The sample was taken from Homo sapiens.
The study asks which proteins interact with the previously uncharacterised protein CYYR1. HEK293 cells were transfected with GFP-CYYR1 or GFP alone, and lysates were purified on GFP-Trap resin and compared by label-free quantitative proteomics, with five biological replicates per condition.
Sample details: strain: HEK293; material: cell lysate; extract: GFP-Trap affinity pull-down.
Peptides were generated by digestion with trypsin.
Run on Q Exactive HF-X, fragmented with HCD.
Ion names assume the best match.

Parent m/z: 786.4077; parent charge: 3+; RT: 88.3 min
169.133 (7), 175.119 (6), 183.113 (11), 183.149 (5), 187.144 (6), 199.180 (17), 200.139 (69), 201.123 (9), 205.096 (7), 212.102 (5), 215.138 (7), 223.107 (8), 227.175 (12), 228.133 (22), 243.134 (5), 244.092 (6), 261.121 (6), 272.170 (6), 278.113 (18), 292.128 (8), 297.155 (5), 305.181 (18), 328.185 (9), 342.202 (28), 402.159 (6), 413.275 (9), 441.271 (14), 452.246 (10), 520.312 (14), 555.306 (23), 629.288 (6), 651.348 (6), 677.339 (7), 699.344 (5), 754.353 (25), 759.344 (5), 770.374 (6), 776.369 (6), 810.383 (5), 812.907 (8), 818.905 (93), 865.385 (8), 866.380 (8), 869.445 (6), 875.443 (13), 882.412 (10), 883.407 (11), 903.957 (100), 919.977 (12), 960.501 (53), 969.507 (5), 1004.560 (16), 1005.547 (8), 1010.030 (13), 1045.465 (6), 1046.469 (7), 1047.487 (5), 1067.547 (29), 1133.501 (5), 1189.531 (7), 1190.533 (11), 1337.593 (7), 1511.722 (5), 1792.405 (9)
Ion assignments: [(520.31, "y4"), (651.35, "y5"), (1004.56, "y8"), (699.34, "y11²⁺"), (1511.72, "y12"), (812.91, "y13²⁺"), (869.45, "y14²⁺"), (919.98, "y15²⁺"), (969.51, "y16²⁺"), (960.50, "b9")]
ID: AAYNVTLLNFMDPQKMPYLK
Confidence: probable
Modifications: none | Chemical formula: C109H169N25O29S2 | Calculated monoisotopic mass: 2356.1959 Da | Protein: Alpha-ketoglutarate-dependent dioxygenase FTO (FTO, Q9C0B1) | Residues: 197-216 | Residues whose order the peaks leave open: A1-N4, F10-D12, P13-K15, P17-K20
Likely co-fragmented peptide: NISANEFLEFGSYQGNMFGTK, charge 3, m/z 785.36; its peaks: b2 228.13, y3 305.18, y4 452.25, y7 754.35, y9 1045.47